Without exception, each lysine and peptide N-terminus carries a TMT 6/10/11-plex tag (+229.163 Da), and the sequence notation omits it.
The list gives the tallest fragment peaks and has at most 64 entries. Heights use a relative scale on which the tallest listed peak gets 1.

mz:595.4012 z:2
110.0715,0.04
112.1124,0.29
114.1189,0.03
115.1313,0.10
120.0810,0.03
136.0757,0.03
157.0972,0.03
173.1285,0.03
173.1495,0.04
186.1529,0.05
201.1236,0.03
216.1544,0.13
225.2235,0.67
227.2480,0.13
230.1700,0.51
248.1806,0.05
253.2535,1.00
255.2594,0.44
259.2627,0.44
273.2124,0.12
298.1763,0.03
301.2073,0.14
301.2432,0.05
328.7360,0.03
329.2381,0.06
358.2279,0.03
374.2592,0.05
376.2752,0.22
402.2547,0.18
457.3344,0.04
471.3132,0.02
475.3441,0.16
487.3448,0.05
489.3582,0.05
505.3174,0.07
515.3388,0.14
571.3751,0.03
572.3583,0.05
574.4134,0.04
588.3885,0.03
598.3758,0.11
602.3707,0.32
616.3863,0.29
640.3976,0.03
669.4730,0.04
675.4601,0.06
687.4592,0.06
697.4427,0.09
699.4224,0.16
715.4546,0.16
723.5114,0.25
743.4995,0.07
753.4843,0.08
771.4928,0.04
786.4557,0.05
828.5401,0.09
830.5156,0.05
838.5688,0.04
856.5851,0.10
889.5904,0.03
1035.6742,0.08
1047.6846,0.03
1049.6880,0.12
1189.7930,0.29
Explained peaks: 376.2752 = y1+, 475.3441 = y2+, 675.4601 = y4+, 402.2547 = b2+, 515.3388 = b3+, 602.3707 = b4+, 715.4546 = b5+, 457.3344 = y2-H2O+, 697.4427 = b5-H2O+, 374.2592 = a2+, 487.3448 = a3+, 687.4592 = a5+, 1189.7930 = parent+, 230.1700 = tag ion
Peptide call: TAISLVK
Assignment confidence: 75%
Other candidates: ATISLVK, 20%
The order of two neighbouring residues is in doubt.

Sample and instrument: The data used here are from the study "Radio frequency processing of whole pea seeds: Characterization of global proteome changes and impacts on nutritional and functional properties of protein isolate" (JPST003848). Organism: Lathyrus oleraceus subsp. oleraceus. The sample: material: seed protein isolate. The protease used was trypsin. The measurements were made on Q Exactive.